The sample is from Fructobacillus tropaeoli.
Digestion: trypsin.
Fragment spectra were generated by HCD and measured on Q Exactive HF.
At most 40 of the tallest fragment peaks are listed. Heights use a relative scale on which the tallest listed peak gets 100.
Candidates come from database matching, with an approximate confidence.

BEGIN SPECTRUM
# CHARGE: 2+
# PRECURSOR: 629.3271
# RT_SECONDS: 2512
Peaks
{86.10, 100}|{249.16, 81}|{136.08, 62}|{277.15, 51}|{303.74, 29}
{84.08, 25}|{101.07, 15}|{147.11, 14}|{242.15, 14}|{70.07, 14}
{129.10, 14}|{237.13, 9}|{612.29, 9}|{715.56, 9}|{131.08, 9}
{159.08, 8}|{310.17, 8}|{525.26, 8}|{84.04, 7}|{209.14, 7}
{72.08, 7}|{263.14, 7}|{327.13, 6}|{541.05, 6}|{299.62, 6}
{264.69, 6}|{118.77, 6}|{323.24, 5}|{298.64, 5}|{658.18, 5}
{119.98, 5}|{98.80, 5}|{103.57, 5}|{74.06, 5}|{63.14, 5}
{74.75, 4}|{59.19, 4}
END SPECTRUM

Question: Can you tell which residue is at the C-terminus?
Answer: Residue: lysine (K).

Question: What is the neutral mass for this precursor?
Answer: In daltons, 1256.640, from (m/z − 1.00728) × 2.

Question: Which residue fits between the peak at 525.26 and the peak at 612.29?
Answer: Gap: 87.03 | Match: serine (S) | Residue mass: 87.03

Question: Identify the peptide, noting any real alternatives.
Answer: LYLQQSSQYK
Certainty: confident
Other candidates: none found

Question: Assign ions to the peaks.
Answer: Imm-Q-NH3 (84.04) | Imm-K-NH3 (84.08) | Imm-L/I (86.10) | Imm-Q (101.07) | y1-H2O (129.10) | Imm-Y (136.08) | y1 (147.11) | LQ internal (242.15) | a2 (249.16) | b2 (277.15) | y2 (310.17) | y4 (525.26) | y5 (612.29)

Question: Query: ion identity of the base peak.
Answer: m/z 86.10 is labelled Imm-L/I, which refers to the immonium ion of leucine or isoleucine.